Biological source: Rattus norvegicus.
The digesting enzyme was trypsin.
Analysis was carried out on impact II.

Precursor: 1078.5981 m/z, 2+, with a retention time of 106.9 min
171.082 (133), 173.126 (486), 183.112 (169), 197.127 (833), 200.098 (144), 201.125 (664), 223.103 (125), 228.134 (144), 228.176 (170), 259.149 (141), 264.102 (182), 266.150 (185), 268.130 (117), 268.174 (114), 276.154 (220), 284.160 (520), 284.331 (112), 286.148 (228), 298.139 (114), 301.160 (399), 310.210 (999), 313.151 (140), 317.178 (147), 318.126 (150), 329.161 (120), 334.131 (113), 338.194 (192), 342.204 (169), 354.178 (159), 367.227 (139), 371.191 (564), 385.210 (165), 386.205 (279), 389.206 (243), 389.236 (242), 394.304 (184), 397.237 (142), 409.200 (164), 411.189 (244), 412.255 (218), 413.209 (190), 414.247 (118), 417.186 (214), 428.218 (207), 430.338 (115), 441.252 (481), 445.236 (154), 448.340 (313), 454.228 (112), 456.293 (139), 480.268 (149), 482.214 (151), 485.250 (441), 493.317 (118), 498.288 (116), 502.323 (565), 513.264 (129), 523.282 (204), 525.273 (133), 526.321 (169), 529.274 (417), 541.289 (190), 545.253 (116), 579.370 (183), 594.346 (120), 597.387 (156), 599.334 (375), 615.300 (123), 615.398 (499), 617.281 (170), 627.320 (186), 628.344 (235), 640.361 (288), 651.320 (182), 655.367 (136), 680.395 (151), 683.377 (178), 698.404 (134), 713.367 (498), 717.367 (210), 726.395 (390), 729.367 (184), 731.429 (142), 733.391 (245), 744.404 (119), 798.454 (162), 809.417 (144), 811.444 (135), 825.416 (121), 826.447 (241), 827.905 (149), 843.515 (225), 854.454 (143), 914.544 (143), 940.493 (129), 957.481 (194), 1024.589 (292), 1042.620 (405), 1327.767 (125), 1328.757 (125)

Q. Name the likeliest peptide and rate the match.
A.
#1 TVTSPVLMWVQALDLILEK | almost certain

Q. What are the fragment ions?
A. {"a2": 173.126, "b2-H2O": 183.112, "b2": 201.125, "y2": 276.154, "b3-H2O": 284.160, "internal PVL": 310.210, "internal LDL": 342.204, "b4-H2O": 371.191, "b4": 389.206, "y3": 389.236, "internal VQAL": 412.255, "internal PVLM": 441.252, "internal WVQA": 485.250, "y4": 502.323, "internal MWVQ": 545.253, "y5-H2O": 597.387, "y5": 615.398, "y11-H2O^2": 655.367, "b7-H2O": 680.395, "b7": 698.404, "internal PVLMWV": 726.395, "b8-H2O": 811.444, "y7": 843.515, "y8": 914.544, "y9-H2O": 1024.589, "y9": 1042.620, "y11": 1327.767}

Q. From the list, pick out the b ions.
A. b2, b4 and b7.